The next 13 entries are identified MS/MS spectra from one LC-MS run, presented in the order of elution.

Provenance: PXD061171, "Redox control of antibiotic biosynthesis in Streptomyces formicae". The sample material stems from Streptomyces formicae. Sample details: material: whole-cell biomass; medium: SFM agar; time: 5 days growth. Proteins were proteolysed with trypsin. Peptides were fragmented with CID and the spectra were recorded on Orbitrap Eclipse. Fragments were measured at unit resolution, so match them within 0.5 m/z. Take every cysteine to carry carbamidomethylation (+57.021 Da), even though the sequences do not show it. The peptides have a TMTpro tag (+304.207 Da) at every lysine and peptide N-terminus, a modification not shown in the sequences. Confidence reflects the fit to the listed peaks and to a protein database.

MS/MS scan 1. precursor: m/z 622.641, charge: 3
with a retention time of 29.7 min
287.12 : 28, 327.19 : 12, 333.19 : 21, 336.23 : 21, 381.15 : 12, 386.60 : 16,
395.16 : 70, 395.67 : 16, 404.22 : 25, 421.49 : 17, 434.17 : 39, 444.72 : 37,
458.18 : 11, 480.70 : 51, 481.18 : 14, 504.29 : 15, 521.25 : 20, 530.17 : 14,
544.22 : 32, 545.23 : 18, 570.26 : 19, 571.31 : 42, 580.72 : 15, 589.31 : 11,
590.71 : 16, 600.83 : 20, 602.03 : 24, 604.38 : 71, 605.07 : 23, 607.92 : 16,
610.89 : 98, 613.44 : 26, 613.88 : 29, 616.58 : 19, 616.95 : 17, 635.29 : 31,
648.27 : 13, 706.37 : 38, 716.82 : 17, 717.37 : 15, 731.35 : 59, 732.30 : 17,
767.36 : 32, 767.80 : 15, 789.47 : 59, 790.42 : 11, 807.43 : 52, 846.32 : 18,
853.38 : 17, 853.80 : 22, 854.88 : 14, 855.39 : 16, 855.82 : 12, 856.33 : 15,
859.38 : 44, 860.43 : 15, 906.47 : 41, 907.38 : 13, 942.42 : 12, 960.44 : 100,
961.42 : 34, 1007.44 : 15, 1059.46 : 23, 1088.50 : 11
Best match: SENATVTQCHTGTR
ID confidence: secure
Matched intensity: 46%
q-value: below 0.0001
Residues whose order the peaks leave open: S1-E2, G12-T13
Peaks accounted for: y(3) (333.19); y(4) (434.17); y(5) (571.31); y(6) (731.35); y(7) (859.38); y(8) (960.44); y(8)^2 (480.70); y(9) (1059.46); y(9)^2 (530.17); y(10)^2 (580.72); b(2) (521.25); b(3) (635.29); b(4) (706.37); b(5) (807.43); b(6) (906.47); b(7) (1007.44); b(7)^2 (504.29); b(9)^2 (648.27); b(10)^2 (716.82); b(11)^2 (767.36); b(13)^2 (846.32); y(8)-H2O (942.42); y(6) iso1 (732.30); y(7) iso1 (860.43); b(6) iso1 (907.38); y(8) iso1 (961.42)

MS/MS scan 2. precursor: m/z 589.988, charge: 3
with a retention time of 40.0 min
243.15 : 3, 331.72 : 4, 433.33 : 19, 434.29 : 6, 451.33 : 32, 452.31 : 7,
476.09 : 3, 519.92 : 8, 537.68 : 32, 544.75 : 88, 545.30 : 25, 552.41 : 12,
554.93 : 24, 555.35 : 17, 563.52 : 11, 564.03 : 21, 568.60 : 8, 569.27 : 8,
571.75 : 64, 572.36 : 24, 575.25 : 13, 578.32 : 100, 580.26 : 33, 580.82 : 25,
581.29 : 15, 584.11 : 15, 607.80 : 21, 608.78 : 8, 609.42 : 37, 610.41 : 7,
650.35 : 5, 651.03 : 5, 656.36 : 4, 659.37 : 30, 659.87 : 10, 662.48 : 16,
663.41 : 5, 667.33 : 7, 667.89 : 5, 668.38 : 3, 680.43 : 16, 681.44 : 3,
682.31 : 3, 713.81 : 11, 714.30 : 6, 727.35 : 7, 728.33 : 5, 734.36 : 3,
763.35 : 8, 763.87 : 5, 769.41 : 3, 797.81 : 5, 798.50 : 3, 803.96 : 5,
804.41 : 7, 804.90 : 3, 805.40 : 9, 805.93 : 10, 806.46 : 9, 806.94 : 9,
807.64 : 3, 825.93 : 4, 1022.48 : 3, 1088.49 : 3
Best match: GAPGSGGDNAAGTK
ID confidence: probable
Matched intensity: 40%
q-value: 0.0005
Residues whose order the peaks leave open: G1-A10
Peaks accounted for: y(1) (451.33); y(2) (552.41); y(3) (609.42); y(4) (680.43); b(10) (1088.49); b(10)^2 (544.75); b(11)^2 (580.26); y(4)-H2O (662.48); b(4)-H2O (569.27); b(5)-H2O (656.36); b(13)-H2O^2 (650.35); b(11)-H2O^2 or b(11)-NH3^2 (571.75); b(13)^2 or y(12)-H2O^2 (659.37); precursor-H2O^3 (584.11); y(3) iso1 (610.41); y(4) iso1 (681.44)

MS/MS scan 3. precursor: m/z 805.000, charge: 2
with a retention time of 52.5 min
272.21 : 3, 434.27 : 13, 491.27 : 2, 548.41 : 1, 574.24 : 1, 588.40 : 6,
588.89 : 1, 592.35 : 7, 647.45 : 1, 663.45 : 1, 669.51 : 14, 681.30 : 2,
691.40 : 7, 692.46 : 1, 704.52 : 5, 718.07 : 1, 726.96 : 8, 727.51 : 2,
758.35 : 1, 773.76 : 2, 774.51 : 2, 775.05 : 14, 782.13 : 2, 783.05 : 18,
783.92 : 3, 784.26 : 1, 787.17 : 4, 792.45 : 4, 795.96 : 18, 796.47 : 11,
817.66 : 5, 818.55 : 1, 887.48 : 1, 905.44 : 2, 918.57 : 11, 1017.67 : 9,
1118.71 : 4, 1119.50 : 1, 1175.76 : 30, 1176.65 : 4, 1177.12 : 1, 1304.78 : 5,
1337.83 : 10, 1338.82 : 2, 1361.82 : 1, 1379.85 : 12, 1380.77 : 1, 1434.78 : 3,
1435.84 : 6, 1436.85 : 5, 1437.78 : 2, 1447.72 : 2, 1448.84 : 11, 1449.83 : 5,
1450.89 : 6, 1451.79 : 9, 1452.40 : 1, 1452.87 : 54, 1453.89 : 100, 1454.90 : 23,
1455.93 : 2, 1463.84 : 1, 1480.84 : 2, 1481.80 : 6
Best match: EGTVTLKPR
ID confidence: secure
Matched intensity: 33%
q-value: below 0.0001
Residues whose order the peaks leave open: none
Peaks accounted for: y(2) (272.21); y(3) (704.52); y(4) (817.66); y(5) (918.57); y(6) (1017.67); y(7) (1118.71); y(8) (1175.76); y(8)^2 (588.40); b(1) (434.27); b(2) (491.27); b(3) (592.35); b(4) (691.40); b(5) (792.45); b(6) (905.44); b(7) (1337.83); b(7)^2 (669.51); b(8) (1434.78); b(5)-H2O (774.51); b(6)-H2O (887.48); precursor-H2O^2 (795.96); b(4) iso1 (692.46); y(4) iso1 (818.55); y(8) iso1 (1176.65); b(7) iso1 (1338.82)

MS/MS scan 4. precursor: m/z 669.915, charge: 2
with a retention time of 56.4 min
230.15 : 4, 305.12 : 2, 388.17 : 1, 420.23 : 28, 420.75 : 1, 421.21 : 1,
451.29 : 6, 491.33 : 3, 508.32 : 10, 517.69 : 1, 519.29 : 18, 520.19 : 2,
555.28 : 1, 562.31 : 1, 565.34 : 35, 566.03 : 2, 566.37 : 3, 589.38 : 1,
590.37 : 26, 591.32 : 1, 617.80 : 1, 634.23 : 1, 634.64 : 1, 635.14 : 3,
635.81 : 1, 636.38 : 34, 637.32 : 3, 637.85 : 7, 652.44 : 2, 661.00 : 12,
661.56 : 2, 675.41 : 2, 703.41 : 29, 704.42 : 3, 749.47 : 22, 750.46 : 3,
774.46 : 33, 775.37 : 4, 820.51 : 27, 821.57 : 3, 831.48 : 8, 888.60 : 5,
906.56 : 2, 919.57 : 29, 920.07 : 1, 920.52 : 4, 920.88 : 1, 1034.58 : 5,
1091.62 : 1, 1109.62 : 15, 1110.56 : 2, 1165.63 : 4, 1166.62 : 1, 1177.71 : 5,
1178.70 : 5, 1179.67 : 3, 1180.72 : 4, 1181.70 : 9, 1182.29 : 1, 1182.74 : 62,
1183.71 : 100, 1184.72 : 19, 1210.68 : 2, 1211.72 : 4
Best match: DVALAGGK
ID confidence: secure
Matched intensity: 54%
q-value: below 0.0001
Residues whose order the peaks leave open: none
Peaks accounted for: y(1) (451.29); y(2) (508.32); y(3) (565.34); y(4) (636.38); y(5) (749.47); y(6) (820.51); y(7) (919.57); b(1) (420.23); b(2) (519.29); b(3) (590.37); b(4) (703.41); b(5) (774.46); b(6) (831.48); b(7) (888.60); precursor-H2O^2 (661.00); b(2) iso1 (520.19); b(3) iso1 (591.32); y(4) iso1 (637.32); b(4) iso1 (704.42); y(5) iso1 (750.46); b(5) iso1 (775.37); y(6) iso1 (821.57)

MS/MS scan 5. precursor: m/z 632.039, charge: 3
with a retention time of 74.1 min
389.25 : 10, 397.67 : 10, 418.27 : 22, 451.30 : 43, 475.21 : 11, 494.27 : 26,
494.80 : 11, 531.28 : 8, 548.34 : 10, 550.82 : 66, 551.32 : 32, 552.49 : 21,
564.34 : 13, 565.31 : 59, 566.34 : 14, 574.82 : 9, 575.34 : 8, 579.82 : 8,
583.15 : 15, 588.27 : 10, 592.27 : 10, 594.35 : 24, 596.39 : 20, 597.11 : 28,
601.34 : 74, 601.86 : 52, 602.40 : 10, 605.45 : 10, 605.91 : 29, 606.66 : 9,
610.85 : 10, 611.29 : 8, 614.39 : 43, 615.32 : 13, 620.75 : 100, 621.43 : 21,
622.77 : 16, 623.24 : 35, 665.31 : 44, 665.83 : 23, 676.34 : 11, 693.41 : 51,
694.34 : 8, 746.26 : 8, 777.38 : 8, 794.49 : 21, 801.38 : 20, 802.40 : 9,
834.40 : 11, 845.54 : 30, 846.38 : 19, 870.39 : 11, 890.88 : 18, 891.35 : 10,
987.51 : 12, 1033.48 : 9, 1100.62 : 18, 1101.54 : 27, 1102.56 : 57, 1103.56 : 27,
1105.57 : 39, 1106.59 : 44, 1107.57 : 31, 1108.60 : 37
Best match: VAPGTAWITGANK
ID confidence: secure
Matched intensity: 35%
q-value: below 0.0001
Residues whose order the peaks leave open: P3-T5, G10-A11
Peaks accounted for: y(1) (451.30); y(2) (565.31); y(4) (693.41); y(5) (794.49); y(8)^2 (583.15); y(12)^2 (746.26); b(2) (475.21); b(6) (801.38); b(7) (987.51); b(7)^2 (494.27); b(8) (1100.62); b(8)^2 (550.82); b(9)^2 (601.34); b(11)^2 (665.31); y(2)-NH3 (548.34); y(4)-NH3 (676.34); y(5)-NH3 (777.38); b(4)-H2O (611.29); y(2) iso1 (566.34); y(4) iso1 (694.34); b(6) iso1 (802.40)

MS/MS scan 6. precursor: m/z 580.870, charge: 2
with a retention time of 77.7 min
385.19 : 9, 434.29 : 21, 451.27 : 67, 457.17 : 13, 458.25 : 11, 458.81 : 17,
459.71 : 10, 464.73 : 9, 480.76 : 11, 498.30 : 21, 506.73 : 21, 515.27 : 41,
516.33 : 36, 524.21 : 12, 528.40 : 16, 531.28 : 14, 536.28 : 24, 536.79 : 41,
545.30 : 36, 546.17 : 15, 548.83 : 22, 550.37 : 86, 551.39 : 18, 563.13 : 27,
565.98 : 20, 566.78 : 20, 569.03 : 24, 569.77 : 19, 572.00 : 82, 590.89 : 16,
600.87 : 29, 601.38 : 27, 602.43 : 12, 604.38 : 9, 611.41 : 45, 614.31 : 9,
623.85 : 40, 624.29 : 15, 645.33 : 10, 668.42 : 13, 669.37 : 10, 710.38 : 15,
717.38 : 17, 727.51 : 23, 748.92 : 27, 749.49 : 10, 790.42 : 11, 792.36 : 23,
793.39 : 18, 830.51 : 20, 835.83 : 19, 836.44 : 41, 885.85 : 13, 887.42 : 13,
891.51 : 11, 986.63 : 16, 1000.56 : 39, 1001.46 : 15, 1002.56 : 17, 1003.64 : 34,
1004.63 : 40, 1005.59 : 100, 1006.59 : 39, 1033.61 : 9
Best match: ELGLLGVR
ID confidence: probable
Matched intensity: 13%
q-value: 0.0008
Residues whose order the peaks leave open: none
Peaks accounted for: y(6) (614.31); y(7) (727.51); b(1) (434.29); b(3) (604.38); b(4) (717.38); b(5) (830.51); b(6) (887.42); b(7) (986.63); precursor-H2O^2 (572.00)

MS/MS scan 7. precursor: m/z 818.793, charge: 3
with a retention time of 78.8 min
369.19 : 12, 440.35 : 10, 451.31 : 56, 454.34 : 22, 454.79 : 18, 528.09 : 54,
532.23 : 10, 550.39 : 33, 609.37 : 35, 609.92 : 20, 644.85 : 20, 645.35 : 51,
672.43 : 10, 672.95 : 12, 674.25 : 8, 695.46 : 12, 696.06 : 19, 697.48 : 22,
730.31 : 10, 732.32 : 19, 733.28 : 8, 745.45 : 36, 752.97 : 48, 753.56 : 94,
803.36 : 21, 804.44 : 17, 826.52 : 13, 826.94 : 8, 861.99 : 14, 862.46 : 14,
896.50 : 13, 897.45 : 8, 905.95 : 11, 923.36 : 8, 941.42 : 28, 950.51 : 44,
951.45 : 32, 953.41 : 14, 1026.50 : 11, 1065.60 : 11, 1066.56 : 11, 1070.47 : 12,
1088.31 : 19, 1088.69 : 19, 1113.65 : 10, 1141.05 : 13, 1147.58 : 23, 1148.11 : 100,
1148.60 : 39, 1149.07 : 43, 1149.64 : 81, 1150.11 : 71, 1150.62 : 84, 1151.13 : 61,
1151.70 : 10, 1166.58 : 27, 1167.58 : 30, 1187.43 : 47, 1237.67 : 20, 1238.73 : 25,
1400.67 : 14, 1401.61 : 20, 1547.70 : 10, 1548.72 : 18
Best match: KAVFYATDFASLQQTR
ID confidence: secure
Matched intensity: 31%
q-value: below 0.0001
Residues whose order the peaks leave open: A2-V3, Q13-T15
Peaks accounted for: y(4) (532.23); y(5) (645.35); y(6) (732.32); y(7) (803.36); y(8) (950.51); y(9) (1065.60); y(10) (1166.58); y(11) (1237.67); y(12) (1400.67); y(13) (1547.70); b(1)^2 (369.19); b(3)^2 (454.34); b(4)^2 (528.09); b(5)^2 (609.37); b(6)^2 (644.85); b(7)^2 (695.46); b(8)^2 (752.97); b(9)^2 (826.52); b(10)^2 (862.46); b(11)^2 (905.95); b(15)^2 (1141.05); b(11)-H2O^2 (896.50); y(6) iso1 (733.28); y(8) iso1 (951.45)

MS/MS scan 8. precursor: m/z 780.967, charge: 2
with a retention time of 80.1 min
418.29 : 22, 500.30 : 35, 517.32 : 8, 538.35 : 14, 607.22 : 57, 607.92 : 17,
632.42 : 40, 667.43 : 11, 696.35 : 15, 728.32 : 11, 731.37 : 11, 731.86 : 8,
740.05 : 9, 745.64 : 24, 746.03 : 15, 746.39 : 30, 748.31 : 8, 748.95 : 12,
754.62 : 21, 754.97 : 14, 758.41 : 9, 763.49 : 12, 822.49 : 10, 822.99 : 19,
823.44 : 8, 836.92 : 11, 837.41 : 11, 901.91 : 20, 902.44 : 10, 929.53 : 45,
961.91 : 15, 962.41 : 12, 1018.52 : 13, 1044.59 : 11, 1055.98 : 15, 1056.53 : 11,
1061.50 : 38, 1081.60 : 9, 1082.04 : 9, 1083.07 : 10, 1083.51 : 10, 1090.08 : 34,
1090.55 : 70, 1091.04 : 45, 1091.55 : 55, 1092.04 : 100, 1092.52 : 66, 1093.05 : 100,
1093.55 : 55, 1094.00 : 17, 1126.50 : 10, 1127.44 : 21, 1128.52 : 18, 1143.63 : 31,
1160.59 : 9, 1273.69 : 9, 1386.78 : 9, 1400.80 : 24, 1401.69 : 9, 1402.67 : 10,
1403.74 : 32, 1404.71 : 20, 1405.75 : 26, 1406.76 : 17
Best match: LVDVSQDVIIR
ID confidence: probable
Matched intensity: 18%
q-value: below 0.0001
Residues whose order the peaks leave open: S5-D7
Peaks accounted for: y(4) (500.30); y(8) (929.53); y(9) (1044.59); y(10) (1143.63); b(1) (418.29); b(2) (517.32); b(3) (632.42); b(4) (731.37); b(7) (1061.50); b(8) (1160.59); b(9) (1273.69); b(10) (1386.78)

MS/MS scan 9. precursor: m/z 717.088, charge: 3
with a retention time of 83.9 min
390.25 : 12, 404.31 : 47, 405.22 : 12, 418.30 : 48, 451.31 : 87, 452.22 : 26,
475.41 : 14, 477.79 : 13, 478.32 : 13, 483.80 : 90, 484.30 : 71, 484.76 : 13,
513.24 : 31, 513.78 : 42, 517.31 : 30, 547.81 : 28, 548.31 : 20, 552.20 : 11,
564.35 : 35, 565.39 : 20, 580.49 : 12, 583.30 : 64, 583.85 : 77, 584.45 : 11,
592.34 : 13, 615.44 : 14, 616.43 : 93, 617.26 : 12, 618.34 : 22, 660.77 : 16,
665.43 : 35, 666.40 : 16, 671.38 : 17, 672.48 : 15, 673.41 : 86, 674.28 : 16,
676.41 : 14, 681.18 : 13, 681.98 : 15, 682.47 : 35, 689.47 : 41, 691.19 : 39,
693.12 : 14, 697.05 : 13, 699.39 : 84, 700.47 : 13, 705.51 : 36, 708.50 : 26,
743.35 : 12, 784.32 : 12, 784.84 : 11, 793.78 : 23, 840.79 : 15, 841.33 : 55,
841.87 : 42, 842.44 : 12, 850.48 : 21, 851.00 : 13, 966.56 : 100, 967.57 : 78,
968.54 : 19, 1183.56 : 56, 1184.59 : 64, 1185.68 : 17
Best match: VPLGPGEASAPGFTLK
ID confidence: probable
Matched intensity: 38%
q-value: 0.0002
Residues whose order the peaks leave open: P2-G4, G6-A8, S9-A10, P11-F13
Peaks accounted for: y(1) (451.31); y(2) (564.35); y(3) (665.43); y(6) (966.56); y(6)^2 (483.80); y(11)^2 (691.19); b(1) (404.31); b(4) (671.38); b(8)^2 (513.78); b(10) (1183.56); b(10)^2 (592.34); b(13)^2 (743.35); b(9)-H2O^2 (547.81); b(10)-H2O^2 (583.30); b(1) iso1 (405.22); y(1) iso1 (452.22); y(3) iso1 (666.40); y(6) iso1 (967.57)

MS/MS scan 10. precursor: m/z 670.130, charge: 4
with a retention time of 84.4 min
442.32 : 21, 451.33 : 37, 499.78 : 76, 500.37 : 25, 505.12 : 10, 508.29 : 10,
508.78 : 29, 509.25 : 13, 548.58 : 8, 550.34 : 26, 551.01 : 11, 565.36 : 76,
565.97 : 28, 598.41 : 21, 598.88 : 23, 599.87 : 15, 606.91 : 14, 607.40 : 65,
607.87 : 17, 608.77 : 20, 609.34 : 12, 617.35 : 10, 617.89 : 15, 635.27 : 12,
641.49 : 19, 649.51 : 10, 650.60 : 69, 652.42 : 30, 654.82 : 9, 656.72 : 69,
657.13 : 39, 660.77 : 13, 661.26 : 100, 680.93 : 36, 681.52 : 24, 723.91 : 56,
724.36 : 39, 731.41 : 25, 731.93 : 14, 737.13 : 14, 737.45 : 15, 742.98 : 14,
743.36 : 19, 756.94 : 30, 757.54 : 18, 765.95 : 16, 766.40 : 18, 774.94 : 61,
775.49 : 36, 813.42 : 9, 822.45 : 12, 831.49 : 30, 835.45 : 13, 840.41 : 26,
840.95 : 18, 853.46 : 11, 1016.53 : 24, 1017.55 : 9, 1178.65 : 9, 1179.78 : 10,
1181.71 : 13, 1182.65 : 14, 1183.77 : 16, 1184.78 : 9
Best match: SFLGGSYLSTFNTDKK
ID confidence: secure
Matched intensity: 39%
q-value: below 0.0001
Residues whose order the peaks leave open: S1-L3, N12-T13, D14-K15
Peaks accounted for: y(1) (451.33); y(5)^2 (607.40); y(6)^2 (680.93); y(8)^2 (774.94); y(12)^3 (657.13); b(3) (652.42); b(5) (766.40); b(6) (853.46); b(7) (1016.53); b(8)^2 (565.36); b(9)^2 (608.77); b(13)^2 (840.41); y(9)-H2O^3 (548.58); b(6)-H2O (835.45); b(10)-H2O^2 (650.60); b(11)-H2O^2 (723.91); y(9)^2 or b(13)-H2O^2 (831.49); b(7) iso1 (1017.55)

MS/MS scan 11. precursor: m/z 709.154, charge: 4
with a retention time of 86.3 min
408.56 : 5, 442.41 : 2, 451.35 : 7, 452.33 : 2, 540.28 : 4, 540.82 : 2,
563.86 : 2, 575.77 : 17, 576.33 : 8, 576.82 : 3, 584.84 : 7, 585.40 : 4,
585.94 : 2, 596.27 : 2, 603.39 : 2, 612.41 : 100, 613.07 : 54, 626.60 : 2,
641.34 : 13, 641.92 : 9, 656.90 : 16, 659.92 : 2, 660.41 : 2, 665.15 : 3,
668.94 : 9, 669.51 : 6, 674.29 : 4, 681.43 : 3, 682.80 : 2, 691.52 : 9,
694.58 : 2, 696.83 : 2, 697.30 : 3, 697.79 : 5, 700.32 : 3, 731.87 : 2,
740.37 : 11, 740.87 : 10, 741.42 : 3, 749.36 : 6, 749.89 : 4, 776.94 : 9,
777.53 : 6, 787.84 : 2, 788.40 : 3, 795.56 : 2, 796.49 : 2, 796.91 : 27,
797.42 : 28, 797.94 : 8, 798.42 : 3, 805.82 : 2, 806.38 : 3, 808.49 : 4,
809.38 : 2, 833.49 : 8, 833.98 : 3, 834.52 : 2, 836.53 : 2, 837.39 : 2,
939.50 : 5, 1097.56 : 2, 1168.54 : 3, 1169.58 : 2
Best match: NEFLMGTALESLPQDKK
ID confidence: secure
Matched intensity: 48%
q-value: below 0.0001
Residues whose order the peaks leave open: N1-L4, G6-T7, E10-S11, P13-K16
Peaks accounted for: y(1) (451.35); y(5)^2 (612.41); y(6)^2 (668.94); y(8)^2 (776.94); y(9)^2 (833.49); b(4) (808.49); b(5) (939.50); b(7) (1097.56); b(8) (1168.54); b(8)^2 (584.84); b(9)^2 (641.34); b(11)^2 (749.36); b(8)-H2O^2 (575.77); b(11)-H2O^2 (740.37); b(12)-H2O^2 (796.91); y(1) iso1 (452.33); b(4) iso1 (809.38); b(8) iso1 (1169.58)

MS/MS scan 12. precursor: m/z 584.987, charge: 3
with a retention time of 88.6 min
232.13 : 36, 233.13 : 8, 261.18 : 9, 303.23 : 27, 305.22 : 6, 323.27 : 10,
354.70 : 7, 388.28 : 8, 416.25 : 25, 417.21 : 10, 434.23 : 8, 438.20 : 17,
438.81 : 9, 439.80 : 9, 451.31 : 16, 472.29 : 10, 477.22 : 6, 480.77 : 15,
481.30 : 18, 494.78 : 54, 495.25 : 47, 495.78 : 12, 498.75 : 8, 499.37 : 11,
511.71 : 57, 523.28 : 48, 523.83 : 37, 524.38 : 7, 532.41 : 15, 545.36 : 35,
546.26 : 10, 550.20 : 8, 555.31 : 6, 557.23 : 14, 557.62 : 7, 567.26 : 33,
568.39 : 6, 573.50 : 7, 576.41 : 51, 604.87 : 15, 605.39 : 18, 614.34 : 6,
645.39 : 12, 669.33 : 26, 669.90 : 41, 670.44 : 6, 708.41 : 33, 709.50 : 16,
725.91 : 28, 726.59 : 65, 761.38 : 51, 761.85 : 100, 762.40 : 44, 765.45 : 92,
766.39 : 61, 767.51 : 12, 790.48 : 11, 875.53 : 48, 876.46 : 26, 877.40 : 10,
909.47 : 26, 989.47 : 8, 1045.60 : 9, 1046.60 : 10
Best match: QVLDDIGYELAGR
ID confidence: secure
Matched intensity: 45%
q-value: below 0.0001
Residues whose order the peaks leave open: Q1-V2, G12-R13
Peaks accounted for: y(2) (232.13); y(3) (303.23); y(4) (416.25); y(5) (545.36); y(6) (708.41); y(6)^2 (354.70); y(7) (765.45); y(8)^2 (439.80); b(2) (532.41); b(3) (645.39); b(5) (875.53); b(6)^2 (494.78); b(7) (1045.60); b(7)^2 (523.28); b(8)^2 (604.87); b(9)^2 (669.33); b(10)^2 (725.91); b(11)^2 (761.85); y(4) iso1 (417.21); y(5) iso1 (546.26); y(6) iso1 (709.50); b(5) iso1 (876.46)

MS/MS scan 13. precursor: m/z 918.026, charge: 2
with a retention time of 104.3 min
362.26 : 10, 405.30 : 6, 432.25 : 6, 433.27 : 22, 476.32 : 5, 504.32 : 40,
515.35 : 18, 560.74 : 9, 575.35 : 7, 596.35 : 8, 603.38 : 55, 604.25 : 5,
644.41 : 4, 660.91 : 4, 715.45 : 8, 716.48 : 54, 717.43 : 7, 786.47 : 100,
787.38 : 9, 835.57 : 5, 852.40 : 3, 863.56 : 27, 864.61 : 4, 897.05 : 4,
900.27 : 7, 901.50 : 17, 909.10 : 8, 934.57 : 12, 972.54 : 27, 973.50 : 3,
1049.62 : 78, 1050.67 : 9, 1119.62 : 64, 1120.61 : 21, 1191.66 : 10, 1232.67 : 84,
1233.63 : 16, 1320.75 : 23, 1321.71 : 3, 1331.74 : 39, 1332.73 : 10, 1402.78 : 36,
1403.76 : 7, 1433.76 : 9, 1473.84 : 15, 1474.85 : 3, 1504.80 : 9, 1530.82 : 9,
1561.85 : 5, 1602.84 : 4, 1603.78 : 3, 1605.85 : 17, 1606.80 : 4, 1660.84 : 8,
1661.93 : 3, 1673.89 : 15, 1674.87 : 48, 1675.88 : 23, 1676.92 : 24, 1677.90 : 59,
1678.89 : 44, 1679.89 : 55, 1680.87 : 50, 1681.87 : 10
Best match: GAAVLFADAAELAGVR
ID confidence: probable
Matched intensity: 68%
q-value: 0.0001
Residues whose order the peaks leave open: none
Peaks accounted for: y(5) (515.35); y(6) (644.41); y(7) (715.45); y(8) (786.47); y(9) (901.50); y(10) (972.54); y(11) (1119.62); y(12) (1232.67); y(13) (1331.74); y(14) (1402.78); y(15) (1473.84); b(1) (362.26); b(2) (433.27); b(3) (504.32); b(4) (603.38); b(5) (716.48); b(6) (863.56); b(7) (934.57); b(8) (1049.62); b(10) (1191.66); b(11) (1320.75); b(12) (1433.76); b(13) (1504.80); b(14) (1561.85); b(15) (1660.84); a(2) (405.30); a(3) (476.32); a(4) (575.35); a(6) (835.57); precursor-H2O^2 (909.10); b(4) iso1 (604.25); b(5) iso1 (717.43); y(8) iso1 (787.38); b(6) iso1 (864.61); y(10) iso1 (973.50); b(8) iso1 (1050.67); y(12) iso1 (1233.63); b(11) iso1 (1321.71); y(13) iso1 (1332.73); y(14) iso1 (1403.76); y(15) iso1 (1474.85); b(15) iso1 (1661.93)